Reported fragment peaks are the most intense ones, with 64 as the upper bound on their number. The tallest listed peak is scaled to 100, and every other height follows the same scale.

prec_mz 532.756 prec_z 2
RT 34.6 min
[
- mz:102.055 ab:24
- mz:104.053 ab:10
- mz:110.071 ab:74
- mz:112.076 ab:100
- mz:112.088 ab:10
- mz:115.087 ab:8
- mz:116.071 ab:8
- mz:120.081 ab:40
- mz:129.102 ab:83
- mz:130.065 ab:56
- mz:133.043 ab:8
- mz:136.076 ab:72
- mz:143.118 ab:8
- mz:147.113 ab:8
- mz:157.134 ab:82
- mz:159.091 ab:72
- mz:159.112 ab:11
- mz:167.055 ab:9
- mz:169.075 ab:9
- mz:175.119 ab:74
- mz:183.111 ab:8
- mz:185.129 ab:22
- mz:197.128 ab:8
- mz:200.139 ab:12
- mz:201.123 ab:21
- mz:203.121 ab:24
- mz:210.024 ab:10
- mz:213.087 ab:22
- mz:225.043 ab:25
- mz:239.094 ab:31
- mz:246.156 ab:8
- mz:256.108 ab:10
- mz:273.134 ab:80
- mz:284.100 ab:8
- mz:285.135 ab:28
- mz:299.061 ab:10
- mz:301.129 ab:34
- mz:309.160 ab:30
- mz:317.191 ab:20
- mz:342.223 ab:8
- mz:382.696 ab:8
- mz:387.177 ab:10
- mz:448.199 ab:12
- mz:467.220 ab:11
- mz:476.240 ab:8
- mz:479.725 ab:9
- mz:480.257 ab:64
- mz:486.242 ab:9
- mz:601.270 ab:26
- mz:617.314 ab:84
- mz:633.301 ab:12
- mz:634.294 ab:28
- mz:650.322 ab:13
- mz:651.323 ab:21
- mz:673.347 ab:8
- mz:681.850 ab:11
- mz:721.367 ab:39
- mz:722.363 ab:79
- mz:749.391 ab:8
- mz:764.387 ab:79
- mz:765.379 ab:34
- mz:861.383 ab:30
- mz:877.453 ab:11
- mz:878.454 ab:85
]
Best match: NWFHYAAR
Assignment confidence: almost certain
Competing matches: none
Elemental formula: C51H65N15O11
Theoretical neutral mass: 1063.4988 Da
Explained intensity: 43%
Species: Homo sapiens
Peak labels: y1 +R (175.119) | y2 +A (246.156) | y3 +A (317.191) | y4 +Y (480.257) | y5 +H (617.314) | y5²⁺ (309.160) | y6 +F (764.387) | y6²⁺ (382.696) | b2 +NW (301.129) | b3 +F (448.199) | y7-NH3²⁺ (467.220) | b2-NH3 (284.100) | a2 (273.134) | internal FH (285.135) | Imm-H (110.071) | Imm-R-NH3 (112.088) | Imm-F (120.081) | Imm-Y (136.076) | Imm-W (159.091)

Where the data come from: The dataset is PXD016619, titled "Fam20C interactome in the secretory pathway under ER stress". The sample was prepared from Homo sapiens. Sample details: strain: HepG2; material: cells; genotype: FLAG-tagged Fam20C overexpression; extract: anti-FLAG immunoprecipitation, in-gel digest. Protease: trypsin. The fragmentation method was HCD, and the measurements were made on Q Exactive.